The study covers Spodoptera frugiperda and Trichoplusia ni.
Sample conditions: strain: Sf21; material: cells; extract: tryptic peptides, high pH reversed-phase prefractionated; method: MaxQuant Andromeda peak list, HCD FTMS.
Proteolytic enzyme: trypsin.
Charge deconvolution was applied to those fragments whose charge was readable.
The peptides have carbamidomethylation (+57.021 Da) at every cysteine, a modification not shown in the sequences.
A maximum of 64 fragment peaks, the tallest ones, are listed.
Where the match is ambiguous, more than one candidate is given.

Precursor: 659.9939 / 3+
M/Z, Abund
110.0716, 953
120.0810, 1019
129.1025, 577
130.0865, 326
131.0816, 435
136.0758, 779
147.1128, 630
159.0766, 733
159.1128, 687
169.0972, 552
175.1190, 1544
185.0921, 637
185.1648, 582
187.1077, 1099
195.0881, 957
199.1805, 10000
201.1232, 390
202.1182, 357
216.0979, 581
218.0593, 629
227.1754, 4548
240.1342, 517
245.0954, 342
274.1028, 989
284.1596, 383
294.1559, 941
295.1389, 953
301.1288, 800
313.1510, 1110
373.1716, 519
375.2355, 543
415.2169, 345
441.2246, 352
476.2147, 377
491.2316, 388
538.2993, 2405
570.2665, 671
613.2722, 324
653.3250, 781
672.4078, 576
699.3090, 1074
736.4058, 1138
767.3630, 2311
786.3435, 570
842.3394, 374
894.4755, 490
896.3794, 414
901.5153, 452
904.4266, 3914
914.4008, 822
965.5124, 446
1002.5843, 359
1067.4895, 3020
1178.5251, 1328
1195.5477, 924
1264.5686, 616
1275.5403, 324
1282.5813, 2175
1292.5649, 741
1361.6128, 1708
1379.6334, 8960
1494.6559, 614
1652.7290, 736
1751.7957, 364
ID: LIVSADPSQYHNDYSLR
ID confidence: very high
Competing matches: none found
Chemical formula: C87H132N24O29 | Error: +0.3 ppm | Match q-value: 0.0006 | Protein: SFRICE_007636 (LOC118263421, A0A2H1V2F7) | Species: Spodoptera frugiperda | Order not shown by the fragments: S4-A5, S15-L16
Assigned peaks: 175.1190 y1, 375.2355 y3, 538.2993 y4, 653.3250 y5, 767.3630 y6, 904.4266 y7, 1067.4895 y8, 1195.5477 y9, 1282.5813 y10, 1379.6334 y11, 1494.6559 y12, 1652.7290 y14, 1751.7957 y15, 227.1754 b2, 1178.5251 y9-NH3, 1264.5686 y10-H2O, 1361.6128 y11-H2O, 199.1805 a2, 131.0816 internal SA-CO, 159.0766 internal SA, 159.1128 internal VS-CO, 169.0972 internal VS-H2O, 185.0921 internal PS, 187.1077 internal VS, 201.1232 internal SL, 216.0979 internal SQ, 274.1028 internal SAD, 295.1389 internal PSQ-H2O, 301.1288 internal YH, 313.1510 internal PSQ, 373.1716 internal VSAD, 476.2147 internal PSQY, 613.2722 internal PSQYH, 110.0716 imm(H), 136.0758 imm(Y)